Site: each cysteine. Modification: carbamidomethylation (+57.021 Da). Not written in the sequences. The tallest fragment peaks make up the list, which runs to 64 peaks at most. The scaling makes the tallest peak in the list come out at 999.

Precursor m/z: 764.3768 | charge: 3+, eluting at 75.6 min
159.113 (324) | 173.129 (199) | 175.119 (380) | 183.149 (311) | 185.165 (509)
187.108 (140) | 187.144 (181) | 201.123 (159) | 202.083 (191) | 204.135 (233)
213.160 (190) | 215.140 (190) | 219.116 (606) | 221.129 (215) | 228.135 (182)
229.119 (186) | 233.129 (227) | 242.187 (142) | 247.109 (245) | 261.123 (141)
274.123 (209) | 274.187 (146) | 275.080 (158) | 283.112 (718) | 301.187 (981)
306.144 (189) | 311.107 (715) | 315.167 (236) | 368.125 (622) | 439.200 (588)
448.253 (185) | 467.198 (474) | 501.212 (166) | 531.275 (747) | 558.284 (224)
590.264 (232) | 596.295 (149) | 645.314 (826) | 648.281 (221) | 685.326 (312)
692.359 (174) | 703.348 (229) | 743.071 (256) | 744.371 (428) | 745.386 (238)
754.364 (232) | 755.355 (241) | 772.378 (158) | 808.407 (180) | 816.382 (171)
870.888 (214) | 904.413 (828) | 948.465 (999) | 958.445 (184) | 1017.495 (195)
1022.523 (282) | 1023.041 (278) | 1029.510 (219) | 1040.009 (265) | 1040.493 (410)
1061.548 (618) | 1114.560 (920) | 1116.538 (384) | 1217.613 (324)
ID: LCSTQLSLNCPLCVNPVCR (0.90)
Modified residues: only the fixed ones
Chemical formula: C93H159N29O30S4
Matched intensity: 27%
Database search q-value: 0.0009
Source protein: Ferrochelatase, mitochondrial (Fech, P22315)
Protein's organism: Mus musculus
Annotated peaks:
175.12 → y1+
531.28 → y4+
645.31 → y5+
744.37 → y6+
904.41 → y7+
1114.56 → y9+
274.12 → b2+
590.26 → b5+
703.35 → b6+
1017.50 → b9+
685.33 → b6-H2O+
772.38 → b7-H2O+
315.17 → int SLN

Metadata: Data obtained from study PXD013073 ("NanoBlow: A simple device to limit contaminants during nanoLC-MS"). The sample was obtained from Mus musculus. enzyme=trypsin. Mass spectrometer Q Exactive, fragmentation HCD.